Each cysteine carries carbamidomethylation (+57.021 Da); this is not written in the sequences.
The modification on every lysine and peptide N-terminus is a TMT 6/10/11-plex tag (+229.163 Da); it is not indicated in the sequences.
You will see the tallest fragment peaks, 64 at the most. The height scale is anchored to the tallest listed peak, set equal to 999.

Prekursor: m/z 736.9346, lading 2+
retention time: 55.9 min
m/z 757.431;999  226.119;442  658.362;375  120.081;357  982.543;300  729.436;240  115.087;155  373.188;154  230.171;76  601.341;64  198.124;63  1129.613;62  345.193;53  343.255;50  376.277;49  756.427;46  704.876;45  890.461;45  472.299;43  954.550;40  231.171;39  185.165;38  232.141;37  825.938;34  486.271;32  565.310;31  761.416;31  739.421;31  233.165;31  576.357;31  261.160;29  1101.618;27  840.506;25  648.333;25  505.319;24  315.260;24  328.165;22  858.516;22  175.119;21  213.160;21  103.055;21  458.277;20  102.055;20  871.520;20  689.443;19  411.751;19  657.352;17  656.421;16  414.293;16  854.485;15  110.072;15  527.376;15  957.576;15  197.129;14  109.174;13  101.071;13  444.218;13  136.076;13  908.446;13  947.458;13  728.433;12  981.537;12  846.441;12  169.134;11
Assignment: IEEGVPQFLVL
Confidence: 0.99
PTMs: only the fixed ones
Monoisotopic mass: 1471.8489 Da
Precursor error: +3.9 ppm
Intensity explained: 78%
Bonds covered: 9 of 10
Specificity: one end was not made by the enzyme
Residues whose order the peaks leave open: V10-L11
Fragment assignments:
m/z 757.431;999 [b5]  226.119;442 [int(PQ)]  658.362;375 [b4]  120.081;357 [immonium F]  982.543;300 [b7]  729.436;240 [a5]  115.087;155 [?]  373.188;154 [int(PQF)]  230.171;76 [intact tag]  601.341;64 [b3]  198.124;63 [int(PQ-CO)]  1129.613;62 [b8]  345.193;53 [?]  343.255;50 [b1]  376.277;49 [?]  756.427;46 [?]  704.876;45 [?]  890.461;45 [?]  472.299;43 [b2]  954.550;40 [a7]  231.171;39 [y2]  185.165;38 [?]  232.141;37 [?]  825.938;34 [?]  486.271;32 [int(PQFL)]  565.310;31 [?]  761.416;31 [?]  739.421;31 [b5-H2O]  233.165;31 [int(FL-CO)]  576.357;31 [?]  261.160;29 [int(FL)]  1101.618;27 [a8]  840.506;25 [?]  648.333;25 [?]  505.319;24 [?]  315.260;24 [a1]  328.165;22 [?]  858.516;22 [?]  175.119;21 [?]  213.160;21 [y2-H2O]  103.055;21 [?]  458.277;20 [?]  102.055;20 [immonium E]  871.520;20 [?]  689.443;19 [?]  411.751;19 [?]  657.352;17 [?]  656.421;16 [?]  414.293;16 [?]  854.485;15 [b6]  110.072;15 [?]  527.376;15 [?]  957.576;15 [?]  197.129;14 [int(VP)]  109.174;13 [?]  101.071;13 [immonium Q]  444.218;13 [?]  136.076;13 [?]  908.446;13 [?]  947.458;13 [?]  728.433;12 [?]  981.537;12 [?]  846.441;12 [?]  169.134;11 [int(VP-CO)]

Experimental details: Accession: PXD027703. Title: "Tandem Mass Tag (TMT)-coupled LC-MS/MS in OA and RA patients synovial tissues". Source organism: Homo sapiens. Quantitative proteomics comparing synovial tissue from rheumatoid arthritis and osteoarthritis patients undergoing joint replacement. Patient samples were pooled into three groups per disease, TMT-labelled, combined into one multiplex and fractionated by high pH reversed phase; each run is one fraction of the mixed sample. Experimental condition: run type: fraction series; material: synovial tissue; mixed groups: rheumatoid arthritis pools and osteoarthritis pools; extract: high pH reversed-phase peptide fraction. The sample was digested using trypsin. Instrument: Q Exactive; fragmentation: HCD.